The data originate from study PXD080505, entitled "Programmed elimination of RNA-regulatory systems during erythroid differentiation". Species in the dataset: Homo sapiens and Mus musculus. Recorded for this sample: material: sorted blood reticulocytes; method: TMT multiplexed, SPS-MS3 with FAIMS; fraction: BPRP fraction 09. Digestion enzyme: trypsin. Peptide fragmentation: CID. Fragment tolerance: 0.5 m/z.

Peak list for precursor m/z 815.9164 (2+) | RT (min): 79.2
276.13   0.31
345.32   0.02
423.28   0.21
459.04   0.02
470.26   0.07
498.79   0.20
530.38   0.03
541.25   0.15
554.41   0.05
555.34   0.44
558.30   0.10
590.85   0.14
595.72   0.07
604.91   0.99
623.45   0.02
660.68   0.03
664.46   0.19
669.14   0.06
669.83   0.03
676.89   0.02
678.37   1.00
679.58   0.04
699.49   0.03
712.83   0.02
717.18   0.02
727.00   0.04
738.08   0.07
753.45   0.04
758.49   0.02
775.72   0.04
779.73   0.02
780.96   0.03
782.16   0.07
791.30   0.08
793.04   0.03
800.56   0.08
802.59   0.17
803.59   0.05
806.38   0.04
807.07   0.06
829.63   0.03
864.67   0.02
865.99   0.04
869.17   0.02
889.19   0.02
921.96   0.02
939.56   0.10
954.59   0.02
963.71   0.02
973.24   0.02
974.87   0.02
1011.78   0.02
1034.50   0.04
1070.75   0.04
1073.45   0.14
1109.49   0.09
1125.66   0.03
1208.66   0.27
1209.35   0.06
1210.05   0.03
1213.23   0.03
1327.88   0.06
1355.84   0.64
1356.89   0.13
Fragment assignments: [(678.37, "b10++"), (604.91, "b9++"), (1355.84, "b10+"), (555.34, "b8++"), (276.13, "y2+"), (1208.66, "b9+"), (423.28, "y3+"), (498.79, "b7++"), (802.59, "b5+"), (541.25, "b3-NH3+"), (1073.45, "y9+"), (1356.89, "b10+ isotope"), (939.56, "b6+"), (558.30, "b3+"), (1109.49, "b8+"), (807.07, "parent-H2O++"), (803.59, "b5+ isotope"), (530.38, "a3+"), (829.63, "y7+"), (345.32, "b1+")]
Suggested sequence: [TMT6plex]-DNVPFHGLVFPC[Carbamidomethyl] (prob. 99%)
Molecular formula: C73[13C]4H112N17[15N]O19S
Precursor error: +0.4 ppm
Share of listed intensity explained: 73%
Cleavages seen: 8 of 11
Protein match: Methionine--tRNA ligase, cytoplasmic (Mars1, Q68FL6)
Location: 557-568
Cleavage: one end was not made by the enzyme
Stretches of unproven order: N2-V3, P4-F5, P11-C12